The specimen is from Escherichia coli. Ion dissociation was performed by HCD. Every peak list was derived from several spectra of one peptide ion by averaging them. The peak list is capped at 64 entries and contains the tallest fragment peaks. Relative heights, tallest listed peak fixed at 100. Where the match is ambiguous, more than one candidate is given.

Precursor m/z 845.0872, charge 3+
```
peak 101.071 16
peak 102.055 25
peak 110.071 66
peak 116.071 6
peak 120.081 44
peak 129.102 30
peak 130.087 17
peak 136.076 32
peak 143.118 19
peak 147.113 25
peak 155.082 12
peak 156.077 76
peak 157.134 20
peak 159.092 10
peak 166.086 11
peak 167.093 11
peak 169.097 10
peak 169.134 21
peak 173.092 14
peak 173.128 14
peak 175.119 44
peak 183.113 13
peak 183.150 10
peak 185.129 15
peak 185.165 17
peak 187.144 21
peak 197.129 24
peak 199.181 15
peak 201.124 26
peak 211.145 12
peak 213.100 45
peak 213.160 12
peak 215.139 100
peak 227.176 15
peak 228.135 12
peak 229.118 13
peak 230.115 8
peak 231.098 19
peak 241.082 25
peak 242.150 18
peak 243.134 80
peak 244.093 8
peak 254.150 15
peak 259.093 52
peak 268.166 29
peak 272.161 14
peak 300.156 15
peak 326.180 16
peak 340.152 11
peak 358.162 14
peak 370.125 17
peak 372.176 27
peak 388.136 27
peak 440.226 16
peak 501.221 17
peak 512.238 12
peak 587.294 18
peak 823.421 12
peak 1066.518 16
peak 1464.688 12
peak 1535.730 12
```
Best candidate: IEEEVATILAGFGHGEGHVFNLGH 99%
PTMs: none | Molecular formula: C114H169N31O35 | Calculated monoisotopic mass: 2532.2397 Da | Order not shown by the fragments: I1-E2, V5-L9, G11-H14, G15-G17, H18-V19
Labelled peaks:
immonium E	102.06
immonium H	110.07
immonium F	120.08
int(AT-H2O)	155.08
y1	156.08
int(LA-CO)	157.13
int(AT)	173.09
int(LA)	185.13
int(IL-CO)	199.18
int(EV-CO)	201.12
y2	213.10
a2	215.14
int(IL)	227.18
int(NL)	228.14
int(EV)	229.12
int(EE-CO)	231.10
int(EE-H2O)	241.08
int(LAG)	242.15
b2	243.13
int(GEG)	244.09
int(VAT-H2O)	254.15
int(EE)	259.09
int(VAT)	272.16
int(EVA)	300.16
y3	326.18
int(EEV-H2O)	340.15
int(EEV)	358.16
int(EEE-H2O)	370.13
b3	372.18
int(EEE)	388.14
y4	440.23
b4	501.22
y5	587.29
y7	823.42
y10	1066.52
y14	1464.69
y15	1535.73